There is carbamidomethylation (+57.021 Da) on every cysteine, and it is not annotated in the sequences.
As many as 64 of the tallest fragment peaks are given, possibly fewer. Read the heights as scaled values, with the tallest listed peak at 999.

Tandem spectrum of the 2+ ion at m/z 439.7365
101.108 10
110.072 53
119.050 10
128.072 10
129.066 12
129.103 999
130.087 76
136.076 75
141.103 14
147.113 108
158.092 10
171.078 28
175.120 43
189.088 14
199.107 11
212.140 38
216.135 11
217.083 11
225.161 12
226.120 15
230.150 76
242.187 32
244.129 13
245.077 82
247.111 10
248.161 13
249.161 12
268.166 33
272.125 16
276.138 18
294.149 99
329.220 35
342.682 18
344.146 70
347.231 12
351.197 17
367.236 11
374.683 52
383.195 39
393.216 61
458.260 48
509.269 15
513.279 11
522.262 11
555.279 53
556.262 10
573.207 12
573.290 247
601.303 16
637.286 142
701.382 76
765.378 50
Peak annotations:
y1 +K: 147.113
y2 +M(ox): 294.149
y3 +V: 393.216
y4 +E: 522.262
y5 +D: 637.286
y6 +K: 765.378
y6^2: 383.195
b2 +LK: 242.187
y1-H2O: 129.103
y1-NH3: 130.087
y2-CH4SO: 230.150
y2-H2O: 276.138
y4-CH4SO: 458.260
y5-CH4SO: 573.290
y6-CH4SO: 701.382
y6-CH4SO^2: 351.197
y6-NH3^2: 374.683
b2-NH3: 225.161
a3: 329.220
internal DEV: 344.146
imm(K): 101.108
Peptide call: LKDEVM(ox)K (prob. 0.99)
Modifications: oxidation on M6; Mass error: +0.6 ppm; Explained intensity: 77%; Bonds covered: 6 of 6; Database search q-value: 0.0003; Species: Neurospora crassa; Neutral mass: 877.458 Da; Order not shown by the fragments: none

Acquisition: Origin (species): Neurospora crassa. Recorded for this sample: strain: FGSC 2489; genotype: wild type; medium: Vogel's salts, pre-grown on 2% sucrose; treatment: D-xylose; dose: 2 mM; time: 2 minute. The peptides come from proteins digested with trypsin. The peptides were measured on Q Exactive.